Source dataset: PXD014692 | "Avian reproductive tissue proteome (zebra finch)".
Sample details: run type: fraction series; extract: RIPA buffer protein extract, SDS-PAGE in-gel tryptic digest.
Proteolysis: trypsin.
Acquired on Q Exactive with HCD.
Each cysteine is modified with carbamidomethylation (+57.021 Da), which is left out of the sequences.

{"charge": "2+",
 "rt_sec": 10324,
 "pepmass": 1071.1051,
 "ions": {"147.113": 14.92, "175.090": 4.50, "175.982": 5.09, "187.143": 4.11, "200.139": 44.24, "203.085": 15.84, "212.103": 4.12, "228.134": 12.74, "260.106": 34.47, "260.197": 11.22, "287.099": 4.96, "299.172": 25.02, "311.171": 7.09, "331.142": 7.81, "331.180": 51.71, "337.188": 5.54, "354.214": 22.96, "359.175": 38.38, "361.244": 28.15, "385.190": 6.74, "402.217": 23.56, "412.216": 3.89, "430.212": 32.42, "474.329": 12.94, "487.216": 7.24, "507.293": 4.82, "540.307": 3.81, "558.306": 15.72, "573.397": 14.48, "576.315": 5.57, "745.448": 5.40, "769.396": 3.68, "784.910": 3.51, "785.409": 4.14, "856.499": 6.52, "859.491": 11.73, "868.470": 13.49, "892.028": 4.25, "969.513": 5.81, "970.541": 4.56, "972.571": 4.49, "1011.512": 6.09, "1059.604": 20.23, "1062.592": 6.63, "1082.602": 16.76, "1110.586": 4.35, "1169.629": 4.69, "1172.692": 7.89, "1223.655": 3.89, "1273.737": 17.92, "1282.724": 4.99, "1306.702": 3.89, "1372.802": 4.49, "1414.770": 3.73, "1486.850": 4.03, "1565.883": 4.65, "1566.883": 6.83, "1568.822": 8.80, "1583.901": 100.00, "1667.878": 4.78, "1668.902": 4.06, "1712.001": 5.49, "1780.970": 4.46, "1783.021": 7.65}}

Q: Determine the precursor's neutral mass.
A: (m/z − 1.00728) × 2 = 2140.196 Da.

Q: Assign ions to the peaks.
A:
147.113 y1 +K
260.197 y2 +I
361.244 y3 +T
474.329 y4 +I
573.397 y5 +V
745.448 y7 +GD
859.491 y8 +N
972.571 y9 +I
1059.604 y10 +S
1172.692 y11 +I
1273.737 y12 +T
1372.802 y13 +V
1486.850 y14 +N
1583.901 y15 +P
1712.001 y16 +K
856.499 y16++
1783.021 y17 +A
892.028 y17++
203.085 b2 +MA
260.106 b3 +G
359.175 b4 +V
430.212 b5 +A
558.306 b6 +K
769.396 b8 +PN
868.470 b9 +V
969.513 b10 +T
1082.602 b11 +I
1169.629 b12 +S
1282.724 b13 +I
1568.822 b16 +NGD
784.910 b16++
1667.878 b17 +V
1780.970 b18 +I
1565.883 y15-H2O
1566.883 y15-NH3
576.315 b12-H2O++
175.090 a2
331.180 a4
402.217 a5
1062.592 p-NH3++
200.139 AK internal
212.103 PN internal
228.134 IN internal
287.099 NGD internal
299.172 AGVA internal
311.171 PNV internal
412.216 PNVT internal
785.409 b16++ M+1

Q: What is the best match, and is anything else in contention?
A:
#1 MAGVAKPNVTISINGDVITIK, probability 99%

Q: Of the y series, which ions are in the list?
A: y1, y2, y3, y4, y5, y7, y8, y9, y10, y11, y12, y13, y14, y15, y16 and y17.

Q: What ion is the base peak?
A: The peak at m/z 1583.901 belongs to y15, i.e. the last 15 residues (PNVTISINGDVITIK), charge 1+.

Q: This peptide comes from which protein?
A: Fatty acid binding protein 4 (LOC100223994, H0ZN48), residues 33 to 53.